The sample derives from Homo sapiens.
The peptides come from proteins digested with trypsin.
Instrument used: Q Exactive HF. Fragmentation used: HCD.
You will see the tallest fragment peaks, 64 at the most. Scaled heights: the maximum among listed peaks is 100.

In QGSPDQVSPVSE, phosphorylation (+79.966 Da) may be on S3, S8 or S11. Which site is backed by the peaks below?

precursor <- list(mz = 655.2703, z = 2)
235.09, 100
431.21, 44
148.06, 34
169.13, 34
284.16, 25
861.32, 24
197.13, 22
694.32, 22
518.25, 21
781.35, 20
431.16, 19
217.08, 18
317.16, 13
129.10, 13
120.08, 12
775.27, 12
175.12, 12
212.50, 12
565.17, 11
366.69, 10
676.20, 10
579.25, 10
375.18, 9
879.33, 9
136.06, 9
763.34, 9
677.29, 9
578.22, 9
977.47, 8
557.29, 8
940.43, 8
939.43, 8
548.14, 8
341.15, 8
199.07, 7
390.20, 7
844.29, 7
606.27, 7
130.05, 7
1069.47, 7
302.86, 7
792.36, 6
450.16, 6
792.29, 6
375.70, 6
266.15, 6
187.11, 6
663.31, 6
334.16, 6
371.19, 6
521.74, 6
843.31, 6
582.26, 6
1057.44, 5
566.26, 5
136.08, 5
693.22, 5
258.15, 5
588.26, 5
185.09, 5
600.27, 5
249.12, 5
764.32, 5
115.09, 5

It sits on S3: QGS[Phospho]PDQVSPVSE. A fit to y5 at 518.25, b5 at 565.17 and b7 at 792.29 is obtained with S3 and not with S8. The fragment evidence, y2 at 235.09, y4 at 431.21 and y5 at 518.25, agrees with S3 but not with S11.

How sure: confident, 99%
Peak annotations: 235.09 [y2]; 431.21 [y4]; 148.06 [y1]; 169.13 [int. PV-CO]; 284.16 [int. VSP]; 861.32 [b8-H2O]; 197.13 [int. PV]; 694.32 [b7-H3PO4]; 518.25 [y5]; 781.35 [b8-H3PO4]; 217.08 [y2-H2O]; 775.27 [b7-NH3]; 565.17 [b5]; 676.20 [b6-NH3]; 879.33 [b8]; 977.47 [b10-H3PO4]; 940.43 [y9-NH3]; 548.14 [b5-NH3]; 341.15 [int. PDQ]; 130.05 [y1-H2O]; 792.29 [b7]; 266.15 [int. VSP-H2O]; 187.11 [int. VS]; 334.16 [y3]; 371.19 [int. SPVS]; 1057.44 [b10-H2O]; 693.22 [b6]; 185.09 [int. SP]